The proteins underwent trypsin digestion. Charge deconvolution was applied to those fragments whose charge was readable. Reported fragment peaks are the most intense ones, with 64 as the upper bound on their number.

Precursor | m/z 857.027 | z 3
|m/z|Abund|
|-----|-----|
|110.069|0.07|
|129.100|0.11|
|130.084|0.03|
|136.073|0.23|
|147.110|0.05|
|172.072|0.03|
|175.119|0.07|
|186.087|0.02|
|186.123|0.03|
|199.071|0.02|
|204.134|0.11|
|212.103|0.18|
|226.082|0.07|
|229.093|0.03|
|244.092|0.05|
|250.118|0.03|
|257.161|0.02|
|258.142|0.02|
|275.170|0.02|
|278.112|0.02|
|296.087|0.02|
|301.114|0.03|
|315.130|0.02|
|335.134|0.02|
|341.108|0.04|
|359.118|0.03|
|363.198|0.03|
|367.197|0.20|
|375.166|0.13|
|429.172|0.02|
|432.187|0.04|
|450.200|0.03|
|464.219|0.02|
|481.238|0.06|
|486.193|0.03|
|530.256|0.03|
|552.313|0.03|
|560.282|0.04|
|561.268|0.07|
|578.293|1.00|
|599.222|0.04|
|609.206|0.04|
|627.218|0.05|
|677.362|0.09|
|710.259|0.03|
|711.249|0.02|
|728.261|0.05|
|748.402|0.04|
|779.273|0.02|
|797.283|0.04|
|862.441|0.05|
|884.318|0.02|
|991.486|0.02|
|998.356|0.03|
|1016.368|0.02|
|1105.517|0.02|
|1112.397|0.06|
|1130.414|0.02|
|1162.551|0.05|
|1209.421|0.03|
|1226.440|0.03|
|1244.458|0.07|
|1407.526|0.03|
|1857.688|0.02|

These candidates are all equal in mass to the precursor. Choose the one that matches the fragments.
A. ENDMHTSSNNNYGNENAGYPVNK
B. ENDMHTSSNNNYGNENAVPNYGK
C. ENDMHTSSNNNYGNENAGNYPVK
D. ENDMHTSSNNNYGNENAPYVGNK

ENDMHTSSNNNYGNENAVPNYGK, labeled B.

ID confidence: near certain
Annotation: y1 147.110, y2 204.134, y3 367.197, y4 481.238, y5 578.293, y6 677.362, y7 748.402, y8 862.441, y9 991.486, y10 1105.517, y11 1162.551, b2 244.092, b3 359.118, b5 627.218, b6 728.261, b9 1016.368, b10 1130.414, b11 1244.458, b12 1407.526, y1-NH3 130.084, y2-H2O 186.123, y4-NH3 464.219, y5-NH3 561.268, b2-H2O 226.082, b3-H2O 341.108, b5-H2O 609.206, b6-H2O 710.259, b6-NH3 711.249, b7-H2O 797.283, b8-H2O 884.318, b9-H2O 998.356, b10-H2O 1112.397, b11-H2O 1226.440, a5 599.222, int GN 172.072, int NA 186.087, int PN 212.103, int NN 229.093, int NY-CO 250.118, int NY 278.112, int GNE 301.114, int ENA 315.130, int NYG 335.134, int PNY 375.166, int NENA 429.172, int PNYG 432.187, imm H 110.069, imm Y 136.073